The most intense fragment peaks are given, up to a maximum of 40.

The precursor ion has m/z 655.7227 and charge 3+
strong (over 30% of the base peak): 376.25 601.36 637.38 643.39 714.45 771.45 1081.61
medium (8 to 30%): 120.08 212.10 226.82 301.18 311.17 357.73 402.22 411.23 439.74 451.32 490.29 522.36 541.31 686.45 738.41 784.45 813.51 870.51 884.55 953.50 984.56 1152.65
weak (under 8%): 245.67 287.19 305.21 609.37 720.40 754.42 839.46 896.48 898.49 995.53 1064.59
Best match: (+304.21)-APQLVAPNVQGGLQLR
Reliability: 99%
Mods: a TMTpro tag on the N-terminus; Elemental formula: C81[13C]7H150N24[15N]2O24; Explained intensity: 63%; Source protein: Putative hemagglutinin/hemolysin-related protein (Bd0688, Q6MQ00); Residues: 694-709; Protein's organism: Bdellovibrio bacteriovorus; Precursor neutral mass: 1964.146 Da; Stretches of unproven order: P2-Q3, G11-R16
Fragment assignments: 643.39 [y6], 771.45 [y7], 870.51 [y8], 984.56 [y9], 1081.61 [y10], 541.31 [y10++], 1152.65 [y11], 376.25 [b1], 601.36 [b3], 714.45 [b4], 813.51 [b5], 884.55 [b6], 754.42 [y7-NH3], 1064.59 [y10-NH3], 686.45 [a4], 212.10 [int PN], 311.17 [int PNV], 305.21 [whole tag]
Probably mixed in: (+304.21)-AGGFTTGGLNFDAK(+304.21)/3 at m/z 655.36, with 451.32 [y1], 490.29 [b3], 522.36 [y2], 738.41 [b5], 784.45 [y4], 839.46 [b6], 896.48 [b7], 898.49 [y5], 953.50 [b8]

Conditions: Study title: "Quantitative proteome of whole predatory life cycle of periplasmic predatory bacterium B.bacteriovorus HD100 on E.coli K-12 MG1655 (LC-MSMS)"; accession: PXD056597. Species of origin: Bdellovibrio bacteriovorus HD100. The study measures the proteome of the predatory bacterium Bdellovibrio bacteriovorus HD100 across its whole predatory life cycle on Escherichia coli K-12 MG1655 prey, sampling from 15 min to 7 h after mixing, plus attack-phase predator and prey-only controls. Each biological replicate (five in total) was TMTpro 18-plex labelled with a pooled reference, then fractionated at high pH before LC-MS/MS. The sample: strain: HD100 and K-12 MG1655; material: cell pellet; genotype: wild type; medium: Ca/HEPES buffer. Digest: trypsin. The instrument in this experiment was Orbitrap Fusion Lumos.